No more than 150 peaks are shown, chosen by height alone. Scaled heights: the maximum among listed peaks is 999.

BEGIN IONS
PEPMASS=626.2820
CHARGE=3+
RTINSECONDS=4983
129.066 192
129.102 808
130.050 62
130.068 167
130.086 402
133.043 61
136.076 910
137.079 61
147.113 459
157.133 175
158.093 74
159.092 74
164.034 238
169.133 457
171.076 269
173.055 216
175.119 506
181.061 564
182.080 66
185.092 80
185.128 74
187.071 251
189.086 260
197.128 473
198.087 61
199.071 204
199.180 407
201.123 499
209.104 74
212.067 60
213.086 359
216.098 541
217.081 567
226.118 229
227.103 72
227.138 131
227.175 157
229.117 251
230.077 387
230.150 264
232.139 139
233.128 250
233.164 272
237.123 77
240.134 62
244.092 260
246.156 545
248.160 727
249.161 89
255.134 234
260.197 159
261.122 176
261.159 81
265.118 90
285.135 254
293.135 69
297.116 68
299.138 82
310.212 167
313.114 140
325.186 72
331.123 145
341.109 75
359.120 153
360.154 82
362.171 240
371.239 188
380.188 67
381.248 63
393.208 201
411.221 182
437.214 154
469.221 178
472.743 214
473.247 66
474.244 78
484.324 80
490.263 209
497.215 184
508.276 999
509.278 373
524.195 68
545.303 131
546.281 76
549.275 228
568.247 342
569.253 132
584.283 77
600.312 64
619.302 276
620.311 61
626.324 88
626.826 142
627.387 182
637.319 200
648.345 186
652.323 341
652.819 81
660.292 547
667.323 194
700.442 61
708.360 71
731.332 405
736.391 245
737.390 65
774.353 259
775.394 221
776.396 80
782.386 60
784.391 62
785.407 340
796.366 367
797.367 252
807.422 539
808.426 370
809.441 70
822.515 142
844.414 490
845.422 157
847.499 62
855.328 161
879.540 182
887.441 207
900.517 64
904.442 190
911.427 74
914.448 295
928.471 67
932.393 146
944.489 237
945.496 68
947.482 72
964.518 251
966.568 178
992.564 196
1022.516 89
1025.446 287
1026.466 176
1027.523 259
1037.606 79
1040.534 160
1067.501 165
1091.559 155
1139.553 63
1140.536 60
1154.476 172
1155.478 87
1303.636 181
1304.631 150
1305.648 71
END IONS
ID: SQN(deam)GGEPDFHAVEPYTK (90%); else SQ(deam)NGGEPDFHAVEPYTK (5%)
These differ only in where the modification sits.
Modified residues: deamidation on N3
Intensity explained: 37%
Bond coverage: 12 of 16
Organism: Homo sapiens
Observed mass: 1875.824 Da
Order not fixed by the main ion series: S1-Q2, G4-E6, P7-D8
Ion assignments (best match):
129.102: y1-H2O
130.086: y1-NH3
136.076: immonium Y
137.079: immonium Y iso1
147.113: y1
198.087: b2-H2O
199.071: b2-NH3
216.098: b2
230.077: int. N(deam)GG
230.150: y2-H2O
244.092: int. GGE
248.160: y2
249.161: y2 iso1
313.114: b3-H2O
331.123: b3
359.120: int. N(deam)GGE
360.154: int. PDF
362.171: int. PYT
393.208: y3-H2O
411.221: y3
437.214: int. HAVE
472.743: y8(2+)
473.247: y8(2+) iso1
490.263: y4-H2O
497.215: int. PDFH
508.276: y4
509.278: y4 iso1
546.281: y9(2+)
619.302: y5-H2O
620.311: y5-H2O iso1
637.319: y5
652.323: y11(2+)
652.819: y11(2+) iso1
667.323: int. PDFHAV
736.391: y6
737.390: y6 iso1
807.422: y7
808.426: y7 iso1
944.489: y8
945.496: y8 iso1
1091.559: y9
1303.636: y11
1304.631: y11 iso1

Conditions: The sample was taken from Homo sapiens. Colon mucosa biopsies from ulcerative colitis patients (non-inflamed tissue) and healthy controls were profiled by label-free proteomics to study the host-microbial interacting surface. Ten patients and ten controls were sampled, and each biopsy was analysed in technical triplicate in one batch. Experimental condition: material: colon mucosa biopsy (sigmoid); clinical group: ulcerative colitis (non-inflamed tissue); method: nanoLC C18, Q Exactive Plus, positive DDA, label-free. The proteins underwent trypsin digestion. MS/MS fragmentation: HCD.